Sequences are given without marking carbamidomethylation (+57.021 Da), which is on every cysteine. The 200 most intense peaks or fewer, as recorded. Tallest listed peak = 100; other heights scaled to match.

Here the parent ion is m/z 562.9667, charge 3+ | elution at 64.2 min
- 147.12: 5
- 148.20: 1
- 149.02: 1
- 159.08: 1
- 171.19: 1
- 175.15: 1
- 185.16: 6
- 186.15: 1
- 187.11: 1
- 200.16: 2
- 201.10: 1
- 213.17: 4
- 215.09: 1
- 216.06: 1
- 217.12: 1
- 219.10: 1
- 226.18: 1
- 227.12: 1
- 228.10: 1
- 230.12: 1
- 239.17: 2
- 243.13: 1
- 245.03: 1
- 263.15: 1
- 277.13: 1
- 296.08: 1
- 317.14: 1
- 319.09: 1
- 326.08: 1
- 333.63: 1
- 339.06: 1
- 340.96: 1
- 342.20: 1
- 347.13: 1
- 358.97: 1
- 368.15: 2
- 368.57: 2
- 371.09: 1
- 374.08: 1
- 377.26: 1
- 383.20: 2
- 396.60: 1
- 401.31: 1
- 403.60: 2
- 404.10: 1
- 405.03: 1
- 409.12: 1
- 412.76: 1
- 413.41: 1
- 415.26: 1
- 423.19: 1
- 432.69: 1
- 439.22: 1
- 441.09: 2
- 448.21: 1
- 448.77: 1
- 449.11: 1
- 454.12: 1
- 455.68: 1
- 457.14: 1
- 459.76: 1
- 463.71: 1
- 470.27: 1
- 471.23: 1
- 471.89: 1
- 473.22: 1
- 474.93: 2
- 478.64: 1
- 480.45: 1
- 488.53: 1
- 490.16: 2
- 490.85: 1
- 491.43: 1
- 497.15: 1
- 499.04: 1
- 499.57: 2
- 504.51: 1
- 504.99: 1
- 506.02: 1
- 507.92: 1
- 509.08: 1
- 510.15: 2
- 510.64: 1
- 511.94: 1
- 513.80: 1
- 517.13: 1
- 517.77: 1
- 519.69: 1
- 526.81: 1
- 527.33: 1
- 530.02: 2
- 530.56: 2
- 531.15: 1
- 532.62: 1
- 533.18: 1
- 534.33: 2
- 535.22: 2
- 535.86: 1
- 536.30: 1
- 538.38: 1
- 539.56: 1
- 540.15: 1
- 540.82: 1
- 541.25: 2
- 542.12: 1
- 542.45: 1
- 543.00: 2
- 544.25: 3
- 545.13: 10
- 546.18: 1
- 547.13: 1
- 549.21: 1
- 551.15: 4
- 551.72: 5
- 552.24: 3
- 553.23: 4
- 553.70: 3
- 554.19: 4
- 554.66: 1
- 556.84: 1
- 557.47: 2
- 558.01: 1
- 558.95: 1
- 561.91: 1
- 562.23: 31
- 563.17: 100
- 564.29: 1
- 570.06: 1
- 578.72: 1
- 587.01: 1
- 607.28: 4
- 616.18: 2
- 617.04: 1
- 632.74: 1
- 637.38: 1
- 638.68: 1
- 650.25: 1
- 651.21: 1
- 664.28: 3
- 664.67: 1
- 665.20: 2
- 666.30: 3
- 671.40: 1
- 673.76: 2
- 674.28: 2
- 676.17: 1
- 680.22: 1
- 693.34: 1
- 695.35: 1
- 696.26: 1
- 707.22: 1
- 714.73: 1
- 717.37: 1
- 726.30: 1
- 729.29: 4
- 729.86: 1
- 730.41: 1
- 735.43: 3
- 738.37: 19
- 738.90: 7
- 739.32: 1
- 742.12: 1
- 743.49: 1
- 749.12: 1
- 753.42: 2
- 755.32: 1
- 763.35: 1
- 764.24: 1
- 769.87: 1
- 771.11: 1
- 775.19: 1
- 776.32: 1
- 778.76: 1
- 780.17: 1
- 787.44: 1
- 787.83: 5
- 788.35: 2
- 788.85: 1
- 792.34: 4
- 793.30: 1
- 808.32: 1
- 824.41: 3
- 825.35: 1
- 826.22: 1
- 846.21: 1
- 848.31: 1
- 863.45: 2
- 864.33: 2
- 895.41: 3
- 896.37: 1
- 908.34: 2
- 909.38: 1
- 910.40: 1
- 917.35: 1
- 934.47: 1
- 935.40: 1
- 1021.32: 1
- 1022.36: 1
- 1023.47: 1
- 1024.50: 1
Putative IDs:
* GAAKPQLSAAQLQM(+15.99)EK 99%
Modified residues: oxidation on M14 | Molecular formula: C71H123N21O24S | Precursor mass error: +0.7 ppm | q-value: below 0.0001 | Protein match: Homeobox protein Hox-D10 (Hoxd10, P28359) | Residues: 184-199 | Species: Mus musculus | Precursor neutral mass: 1685.878 Da | Residues the ladder does not order: K4-P5, M14-E15
What each peak is: 147.12 y1, 213.17 b5 2+, 551.15 y4, 792.34 y6, 553.23 b6, 824.41 b9, 664.28 y5, 895.41 b10, 666.30 b7, 544.25 y15 3+, 863.45 y7, 535.22 b6-H2O, 368.15 b8-H2O 2+, 753.42 b8, 864.33 y7 iso1, 200.16 b3, 825.35 b9 iso1, 1023.47 b11, 793.30 y6 iso1, 1024.50 b11 iso1, 423.19 y3, 896.37 b10 iso1

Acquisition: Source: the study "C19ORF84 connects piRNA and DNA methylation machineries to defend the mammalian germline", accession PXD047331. Sample organism: Mus musculus. Digested with trypsin. MS/MS on Orbitrap Fusion Lumos, fragmentation by HCD. Fragment masses are of low resolution, good to about 0.5 m/z.